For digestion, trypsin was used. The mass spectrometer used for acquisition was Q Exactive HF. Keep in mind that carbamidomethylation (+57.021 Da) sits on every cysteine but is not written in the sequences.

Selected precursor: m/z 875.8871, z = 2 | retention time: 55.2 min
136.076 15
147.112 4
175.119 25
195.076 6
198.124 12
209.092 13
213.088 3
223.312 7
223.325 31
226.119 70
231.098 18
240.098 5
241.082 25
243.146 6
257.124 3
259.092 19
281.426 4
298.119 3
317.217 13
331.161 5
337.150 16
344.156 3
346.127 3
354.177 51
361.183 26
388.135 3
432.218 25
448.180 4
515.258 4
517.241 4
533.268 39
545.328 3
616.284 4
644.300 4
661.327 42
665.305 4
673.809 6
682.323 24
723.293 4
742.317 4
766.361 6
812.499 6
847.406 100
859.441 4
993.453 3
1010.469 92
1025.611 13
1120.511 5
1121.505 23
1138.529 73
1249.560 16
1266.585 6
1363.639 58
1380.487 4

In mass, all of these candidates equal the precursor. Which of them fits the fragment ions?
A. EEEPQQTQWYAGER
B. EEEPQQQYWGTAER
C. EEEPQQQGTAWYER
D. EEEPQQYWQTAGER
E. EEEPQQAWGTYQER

Answer: D
How many b and y ions match? 10 for A, 9 for B, 8 for C, 13 for D and 9 for E.

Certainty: 0.99
Annotation: 136.08 -> Imm-Y, 175.12 -> y1, 198.12 -> int(PQ-CO), 226.12 -> int(PQ), 231.10 -> a2, 241.08 -> b2-H2O, 257.12 -> int(QQ), 259.09 -> b2, 344.16 -> y3-NH3, 354.18 -> int(PQQ), 361.18 -> y3, 388.14 -> b3, 432.22 -> y4, 515.26 -> y5-H2O, 517.24 -> int(PQQY), 533.27 -> y5, 644.30 -> y6-NH3, 661.33 -> y6, 673.81 -> y11-NH3 2+, 682.32 -> y11 2+, 723.29 -> b6-H2O, 847.41 -> y7, 1010.47 -> y8, 1120.51 -> y9-H2O, 1121.51 -> y9-NH3, 1138.53 -> y9, 1249.56 -> y10-NH3, 1266.59 -> y10, 1363.64 -> y11